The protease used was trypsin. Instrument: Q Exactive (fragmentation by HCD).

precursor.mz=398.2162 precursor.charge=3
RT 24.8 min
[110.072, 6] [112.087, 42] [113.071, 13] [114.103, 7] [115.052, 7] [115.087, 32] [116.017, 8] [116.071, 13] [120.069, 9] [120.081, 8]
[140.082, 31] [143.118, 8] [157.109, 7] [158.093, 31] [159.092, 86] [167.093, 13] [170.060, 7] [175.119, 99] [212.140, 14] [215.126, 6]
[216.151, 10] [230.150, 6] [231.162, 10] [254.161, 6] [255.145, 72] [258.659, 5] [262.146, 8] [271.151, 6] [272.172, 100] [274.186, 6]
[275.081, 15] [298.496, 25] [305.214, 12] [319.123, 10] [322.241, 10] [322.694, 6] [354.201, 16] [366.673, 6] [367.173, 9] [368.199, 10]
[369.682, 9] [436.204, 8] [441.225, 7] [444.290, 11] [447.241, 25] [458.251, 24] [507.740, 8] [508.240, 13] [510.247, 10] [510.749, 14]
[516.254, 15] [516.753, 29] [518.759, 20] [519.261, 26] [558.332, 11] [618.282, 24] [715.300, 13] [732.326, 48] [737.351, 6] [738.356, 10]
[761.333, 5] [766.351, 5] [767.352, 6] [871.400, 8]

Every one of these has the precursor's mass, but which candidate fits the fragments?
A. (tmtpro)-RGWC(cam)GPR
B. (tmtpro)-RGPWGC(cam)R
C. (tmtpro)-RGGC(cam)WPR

Option C: (tmtpro)-RGGC(cam)WPR. Matched b and y ion counts: 5 for A, 4 for B and 7 for C.

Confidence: confident, 99%
Ions assigned:
- 175.119: y1
- 272.172: y2
- 458.251: y3
- 618.282: y4
- 732.326: y6
- 231.162: b1²⁺
- 368.199: b4²⁺
- 157.109: y1-H2O
- 158.093: y1-NH3
- 254.161: y2-H2O
- 255.145: y2-NH3
- 441.225: y3-NH3
- 715.300: y6-NH3
- 558.332: b3-NH3
- 275.081: internal GGC(cam)
- 112.087: R-NH3 immonium
- 159.092: W immonium
- 305.214: whole tag